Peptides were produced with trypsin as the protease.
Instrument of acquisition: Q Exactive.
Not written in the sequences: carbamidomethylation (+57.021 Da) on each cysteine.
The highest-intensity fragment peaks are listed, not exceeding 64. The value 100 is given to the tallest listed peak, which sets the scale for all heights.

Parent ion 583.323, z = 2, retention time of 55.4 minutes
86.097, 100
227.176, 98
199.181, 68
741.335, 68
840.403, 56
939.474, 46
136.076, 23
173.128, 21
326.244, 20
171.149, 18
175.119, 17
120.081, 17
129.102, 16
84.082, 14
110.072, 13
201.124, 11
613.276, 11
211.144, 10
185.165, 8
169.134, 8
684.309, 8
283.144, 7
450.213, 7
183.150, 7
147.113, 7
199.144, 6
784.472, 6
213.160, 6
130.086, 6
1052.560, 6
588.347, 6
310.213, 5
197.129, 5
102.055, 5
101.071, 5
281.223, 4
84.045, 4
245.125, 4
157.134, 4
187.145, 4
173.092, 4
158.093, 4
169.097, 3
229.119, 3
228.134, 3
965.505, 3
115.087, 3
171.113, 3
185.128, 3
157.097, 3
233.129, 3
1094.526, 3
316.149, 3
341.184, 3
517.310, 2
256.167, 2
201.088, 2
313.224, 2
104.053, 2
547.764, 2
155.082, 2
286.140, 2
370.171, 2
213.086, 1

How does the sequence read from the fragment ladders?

Charge 2+ and m/z 583.323 put the neutral mass of the precursor at 1164.631 Da.

y ladder, starting at 19.018 for water plus a proton, read from the C-terminus:
y1 175.119: +156.101 = R
y? 450.213: +275.094 = a gap that fits M(+15.99) + Q (order open)
y? 613.276: +163.063 = Y
y? 684.309: +71.033 = A
y? 741.335: +57.026 = G
y? 840.403: +99.068 = V
y? 939.474: +99.071 = V
y? 1052.560: +113.086 = L/I
MH+ exceeds the last y ion by 113.08, corresponding to L/I

With a proton (1.007) as the starting point, the b ladder from the N-terminus reads:
b2 227.176: +226.169 = perhaps L/I + L/I
b3 326.244: +99.068 = V

From these steps alone: LLVVGAY[gap 275.094]R. Read L as L or I.

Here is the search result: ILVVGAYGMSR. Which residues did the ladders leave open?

The gap of 275.094 is GMS, calculated 275.094.
Whole peptide: calculated 1164.633 Da, measured 1164.631.

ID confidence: 99%
Assignments:
175.119: y1
450.213: y4
613.276: y5
684.309: y6
741.335: y7
840.403: y8
939.474: y9
1052.560: y10
227.176: b2
326.244: b3
158.093: y1-NH3
245.125: y2-NH3
199.181: a2
129.102: VG-CO internal
157.097: VG internal
171.149: VV-CO internal
185.165: LV-CO internal
199.144: VV internal
213.160: LV internal
228.134: VGA internal
256.167: VVG internal
86.097: imm. L/I
104.053: imm. M
136.076: imm. Y